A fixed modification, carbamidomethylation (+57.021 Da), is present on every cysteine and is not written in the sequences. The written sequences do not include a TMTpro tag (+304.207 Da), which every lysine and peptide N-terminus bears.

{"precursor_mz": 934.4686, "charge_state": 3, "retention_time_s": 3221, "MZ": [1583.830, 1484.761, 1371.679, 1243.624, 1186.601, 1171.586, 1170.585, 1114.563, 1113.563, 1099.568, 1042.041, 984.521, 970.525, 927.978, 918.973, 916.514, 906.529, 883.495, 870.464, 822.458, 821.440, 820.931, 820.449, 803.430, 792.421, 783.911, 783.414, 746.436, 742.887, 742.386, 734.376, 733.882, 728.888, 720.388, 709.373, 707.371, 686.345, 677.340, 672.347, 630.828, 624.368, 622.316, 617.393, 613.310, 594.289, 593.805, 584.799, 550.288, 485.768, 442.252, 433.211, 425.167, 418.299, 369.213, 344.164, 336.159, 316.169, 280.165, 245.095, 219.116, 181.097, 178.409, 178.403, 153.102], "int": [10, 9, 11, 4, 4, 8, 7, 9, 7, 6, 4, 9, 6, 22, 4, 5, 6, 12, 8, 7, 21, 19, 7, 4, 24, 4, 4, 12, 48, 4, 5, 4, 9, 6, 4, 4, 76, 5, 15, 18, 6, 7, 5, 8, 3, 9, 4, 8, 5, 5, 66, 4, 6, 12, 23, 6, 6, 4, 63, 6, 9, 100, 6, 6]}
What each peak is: 336.159 y3+; 433.211 y4+; 418.299 b1+; 617.393 b3+; 746.436 b4+; 883.495 b5+; 442.252 b5++; 970.525 b6+; 485.768 b6++; 1099.568 b7+; 550.288 b7++; 1186.601 b8+; 593.805 b8++; 1243.624 b9+; 622.316 b9++; 1371.679 b10+; 686.345 b10++; 1484.761 b11+; 742.887 b11++; 1583.830 b12+; 792.421 b12++; 820.931 b13++; 870.464 b14++; 927.978 b15++; 984.521 b16++; 369.213 y4-CH4SO+; 584.799 b8-H2O++; 613.310 b9-H2O++; 677.340 b10-H2O++; 733.882 b11-H2O++; 734.376 b11-NH3++; 783.414 b12-H2O++; 783.911 b12-NH3++; 918.973 b15-H2O++; 245.095 PM[+15.9949] internal; 344.164 PM[+15.9949]V internal; 821.440 b13++ isotope
Leading candidate: IQAEHSESGQLVGVDLNTGEPM[+15.9949]VA
P(correct): 98%
Not ruled out: none close
Chemical formula: C112[13C]7H194N30[15N]2O43S
Calculated mass: 2800.3874 Da
Error: -1.2 ppm
Intensity explained: 67%
Source protein: T-complex protein 1 subunit zeta (CCT6A, P40227)
Residues: 466-489
Observed mass: 2800.384 Da
Peptide ends: one end was not made by the enzyme
Order not fixed by the main ion series: Q2-A3, N17-E20, M22-A24

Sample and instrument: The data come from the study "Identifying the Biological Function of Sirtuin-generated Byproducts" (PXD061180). The sample analysed here came from Homo sapiens. The sample: strain: HCT116; material: cell lysate; extract: soluble fraction after 48-58 °C heat gradient; multiplexed treatments: water control, O-acetyl-ADP-ribose, ADP-ribose, nicotinamide, NAD, AMP (1 mM each). Cleaved with trypsin. Fragment spectra were generated by HCD and measured on Orbitrap Fusion Lumos.